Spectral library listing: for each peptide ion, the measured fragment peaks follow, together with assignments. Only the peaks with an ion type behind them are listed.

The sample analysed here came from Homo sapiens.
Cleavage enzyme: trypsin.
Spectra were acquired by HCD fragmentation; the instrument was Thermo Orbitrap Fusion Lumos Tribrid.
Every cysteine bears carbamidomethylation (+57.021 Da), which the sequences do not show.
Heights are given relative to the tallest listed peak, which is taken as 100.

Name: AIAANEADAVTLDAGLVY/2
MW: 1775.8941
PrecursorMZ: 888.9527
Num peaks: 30
136.075 21 imm Y
157.133 98 a2
159.076 18 int AD-CO
182.081 50 y1
185.128 70 b2
187.071 21 int AD
187.144 31 int TL-CO
215.138 27 int TL
229.119 25 int LD
242.150 27 int AGL
244.092 71 int NE
256.165 89 b3
281.150 73 y2
315.130 42 int ANE
327.203 28 b4
330.166 100 int TLD
357.176 52 int ADAV
386.167 33 int AANE
424.220 25 b5-NH3
430.158 26 int NEAD
441.245 16 b5
570.288 43 b6
756.352 52 b8
809.376 18 b9-H2O
810.370 38 b9-NH3
827.389 83 b9
909.436 26 b10-NH3
926.456 66 b10
1009.495 56 b11-H2O
1027.504 29 b11
Confidence in the match: high

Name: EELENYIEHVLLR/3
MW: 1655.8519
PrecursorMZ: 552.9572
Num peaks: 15
102.055 26 a1
110.071 23 imm H
136.075 100 imm Y
175.119 55 y1
231.097 44 a2
241.081 26 b2-H2O
288.202 19 y2
319.210 30 y5^2
401.287 24 y3
500.354 40 y4
578.827 25 y9^2
637.415 76 y5
766.458 98 y6
879.543 65 y7
1042.607 21 y8
Confidence in the match: high

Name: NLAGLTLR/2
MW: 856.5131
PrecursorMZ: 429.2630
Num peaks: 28
86.096 77 imm L/I
87.055 8 a1
157.133 3 int LA-CO
158.092 6 y1-NH3
175.119 30 y1
185.128 2 int LA
187.144 10 int LT-CO
197.128 6 int LT-H2O
200.139 100 a2
211.107 8 b2-NH3
215.139 8 int LT
228.134 19 b2
242.150 4 int LAG
254.149 5 int GLT-H2O
271.176 10 a3
272.160 5 int GLT
281.160 2 b3-H2O
282.145 5 b3-NH3
288.202 5 y2
299.171 6 b3
343.197 6 int AGLT
372.224 8 y3-NH3
389.250 13 y3
502.332 4 y4
542.329 2 y5-NH3
559.355 33 y5
613.369 3 y6-NH3
630.391 54 y6
Confidence in the match: high